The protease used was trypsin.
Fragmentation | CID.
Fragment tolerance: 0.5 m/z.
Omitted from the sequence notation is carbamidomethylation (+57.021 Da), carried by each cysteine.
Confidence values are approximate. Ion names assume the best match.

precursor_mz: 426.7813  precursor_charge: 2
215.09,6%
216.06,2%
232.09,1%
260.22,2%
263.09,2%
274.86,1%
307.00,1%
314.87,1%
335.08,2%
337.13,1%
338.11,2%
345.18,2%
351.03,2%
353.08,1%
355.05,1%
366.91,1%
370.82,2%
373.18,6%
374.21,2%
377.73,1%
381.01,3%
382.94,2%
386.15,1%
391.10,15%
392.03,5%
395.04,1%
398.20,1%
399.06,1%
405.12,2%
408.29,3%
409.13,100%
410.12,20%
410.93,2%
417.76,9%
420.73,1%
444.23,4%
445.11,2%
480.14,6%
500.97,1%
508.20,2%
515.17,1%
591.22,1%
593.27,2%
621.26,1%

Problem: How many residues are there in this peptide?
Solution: Length: 8 residues.

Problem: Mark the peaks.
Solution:
373.18 y3 +LIK
444.23 y4 +A
338.11 b3 +(-17.03)-QIL
409.13 b4 +A
480.14 b5 +A
391.10 b4-H2O
417.76 precursor-H2O^2+
374.21 y3 M+1
410.12 b4 M+1
445.11 y4 M+1

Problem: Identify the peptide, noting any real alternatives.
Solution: (-17.03)-QILAALIK (99%)

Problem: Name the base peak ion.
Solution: The peak at m/z 409.13 is the ion b4, which here means the first 4 residues (QILA), charge 1+.